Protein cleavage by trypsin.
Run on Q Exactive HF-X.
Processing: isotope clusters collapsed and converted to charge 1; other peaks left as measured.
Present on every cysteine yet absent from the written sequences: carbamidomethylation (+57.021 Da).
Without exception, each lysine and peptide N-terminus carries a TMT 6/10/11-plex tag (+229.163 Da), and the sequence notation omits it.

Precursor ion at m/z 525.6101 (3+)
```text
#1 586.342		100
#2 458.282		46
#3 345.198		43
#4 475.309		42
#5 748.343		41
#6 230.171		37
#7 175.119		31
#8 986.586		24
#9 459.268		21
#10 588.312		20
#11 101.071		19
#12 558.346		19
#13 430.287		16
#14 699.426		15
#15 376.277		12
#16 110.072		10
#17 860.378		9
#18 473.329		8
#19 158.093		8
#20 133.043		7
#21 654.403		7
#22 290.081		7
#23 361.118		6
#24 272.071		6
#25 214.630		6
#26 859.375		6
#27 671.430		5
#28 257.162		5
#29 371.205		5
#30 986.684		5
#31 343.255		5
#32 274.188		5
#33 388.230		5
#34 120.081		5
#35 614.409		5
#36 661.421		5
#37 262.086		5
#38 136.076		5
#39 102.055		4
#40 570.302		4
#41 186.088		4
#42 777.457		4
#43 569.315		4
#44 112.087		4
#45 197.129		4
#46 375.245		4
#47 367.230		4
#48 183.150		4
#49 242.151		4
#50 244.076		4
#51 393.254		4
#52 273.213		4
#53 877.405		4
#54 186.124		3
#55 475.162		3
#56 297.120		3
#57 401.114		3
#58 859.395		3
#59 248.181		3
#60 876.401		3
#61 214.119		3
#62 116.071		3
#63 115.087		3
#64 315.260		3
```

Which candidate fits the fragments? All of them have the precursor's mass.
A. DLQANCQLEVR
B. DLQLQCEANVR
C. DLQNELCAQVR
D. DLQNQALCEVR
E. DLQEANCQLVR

Best fit: B

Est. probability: 99%
Annotation: 586.342 b(3), 458.282 b(2), 345.198 b(1), 748.343 y(6), 230.171 cleaved tag, 175.119 y(1), 459.268 y(4), 588.312 y(5), 101.071 Q immonium, 558.346 a(3), 430.287 a(2), 699.426 b(4), 158.093 y(1)-NH3, 133.043 C(cam) immonium, 290.081 internal CE, 361.118 internal CEA, 272.071 internal CE-H2O, 859.375 y(7)-NH3, 671.430 a(4), 257.162 y(2)-NH3, 371.205 y(3)-NH3, 274.188 y(2), 388.230 y(3), 262.086 internal CE-CO, 102.055 E immonium, 570.302 y(5)-H2O, 186.088 internal AN, 569.315 b(3)-NH3, 112.087 R-NH3 immonium, 242.151 internal LQ, 186.124 internal NV-CO, 475.162 internal CEAN, 876.401 y(7), 214.119 internal NV